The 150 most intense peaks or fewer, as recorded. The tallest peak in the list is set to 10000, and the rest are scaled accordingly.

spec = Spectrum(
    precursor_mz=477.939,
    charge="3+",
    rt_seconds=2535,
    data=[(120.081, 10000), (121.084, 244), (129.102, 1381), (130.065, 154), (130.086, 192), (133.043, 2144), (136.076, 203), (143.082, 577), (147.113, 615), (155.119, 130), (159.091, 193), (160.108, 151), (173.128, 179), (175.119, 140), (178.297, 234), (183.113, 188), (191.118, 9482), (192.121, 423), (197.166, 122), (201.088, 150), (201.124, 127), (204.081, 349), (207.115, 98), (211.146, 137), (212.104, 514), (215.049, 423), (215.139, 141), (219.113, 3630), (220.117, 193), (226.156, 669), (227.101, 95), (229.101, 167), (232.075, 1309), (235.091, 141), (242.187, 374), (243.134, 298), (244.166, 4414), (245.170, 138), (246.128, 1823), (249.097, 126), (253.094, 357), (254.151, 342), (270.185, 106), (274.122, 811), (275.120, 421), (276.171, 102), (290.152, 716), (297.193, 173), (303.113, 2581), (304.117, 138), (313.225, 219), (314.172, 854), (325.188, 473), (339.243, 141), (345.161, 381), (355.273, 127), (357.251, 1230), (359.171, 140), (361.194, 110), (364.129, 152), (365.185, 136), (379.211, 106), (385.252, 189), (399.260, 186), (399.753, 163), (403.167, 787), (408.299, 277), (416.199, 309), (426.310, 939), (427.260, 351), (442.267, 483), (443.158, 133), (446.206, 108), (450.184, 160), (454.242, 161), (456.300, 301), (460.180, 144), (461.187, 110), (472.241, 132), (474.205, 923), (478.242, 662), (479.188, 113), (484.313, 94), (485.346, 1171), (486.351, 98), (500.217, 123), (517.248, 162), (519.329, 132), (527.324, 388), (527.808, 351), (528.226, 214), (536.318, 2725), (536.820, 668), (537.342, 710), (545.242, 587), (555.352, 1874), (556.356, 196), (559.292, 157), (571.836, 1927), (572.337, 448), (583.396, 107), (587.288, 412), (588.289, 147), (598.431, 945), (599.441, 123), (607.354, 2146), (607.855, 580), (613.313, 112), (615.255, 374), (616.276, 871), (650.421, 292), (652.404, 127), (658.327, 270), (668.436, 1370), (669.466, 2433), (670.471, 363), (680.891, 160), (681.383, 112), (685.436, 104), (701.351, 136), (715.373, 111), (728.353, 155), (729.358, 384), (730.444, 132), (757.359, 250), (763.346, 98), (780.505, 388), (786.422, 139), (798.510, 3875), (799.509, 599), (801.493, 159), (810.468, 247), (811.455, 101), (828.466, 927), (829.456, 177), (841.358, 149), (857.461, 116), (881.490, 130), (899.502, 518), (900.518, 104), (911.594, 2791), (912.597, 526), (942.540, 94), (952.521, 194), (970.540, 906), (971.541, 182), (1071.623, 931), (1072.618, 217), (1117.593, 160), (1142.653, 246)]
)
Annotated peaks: F immonium 120.081; F immonium isotope 121.084; y1-H2O 129.102; y1-NH3 130.086; C(cam) immonium 133.043; int(AA) 143.082; y1 147.113; a2 191.118; a2 isotope 192.121; int(EA) 201.088; int(AC(+57.02)-CO) 204.081; int(LP) 211.146; int(LE-CO) 215.139; b2 219.113; b2 isotope 220.117; y2-H2O 226.156; int(AC(+57.02)) 232.075; int(IK) 242.187; int(LE) 243.134; y2 244.166; y2 isotope 245.170; int(C(+57.02)L-CO) 246.128; int(C(+57.02)L) 274.122; b3 290.152; int(AAC(+57.02)) 303.113; int(AAC(+57.02)) isotope 304.117; int(AIK) 313.225; int(LEA) 314.172; int(AC(+57.02)L) 345.161; int(IKL) 355.273; y3 357.251; b4 361.194; y7++ 399.753; int(C(+57.02)LE) 403.167; int(AAC(+57.02)L) 416.199; int(AIKL) 426.310; int(EAIK) 442.267; int(FAAC(+57.02)) 450.184; y8++ 456.300; int(AC(+57.02)LE) 474.205; y4 485.346; y4 isotope 486.351; y9-NH3++ 527.808; y9++ 536.318; y9++ isotope 536.820; y10++ 571.836; y10++ isotope 572.337; y5 598.431; y11++ 607.354; y11++ isotope 607.855; y6 669.466; y6 isotope 670.471; y12++ 680.891; b7 763.346; y7-H2O 780.505; y7 798.510; y7 isotope 799.509; y8 911.594; y8 isotope 912.597; y9 1071.623; y9 isotope 1072.618; y10 1142.653
Potential peptides: {"AFAAC(+57.02)LEAIKLPK": "confident"}
Modifications: carbamidomethylation on C5; Matched intensity: 76%; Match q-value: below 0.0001; Species: Mus musculus; Observed mass: 1430.795 Da; Residues the ladder does not order: none

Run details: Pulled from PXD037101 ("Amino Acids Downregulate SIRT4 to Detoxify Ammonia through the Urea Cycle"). Species: Mus musculus. Conditions of this sample: material: liver; extract: carbamyl-lysine peptide immunoenrichment. Proteolysis: trypsin. MS instrument: Orbitrap Fusion Lumos | fragmentation: HCD.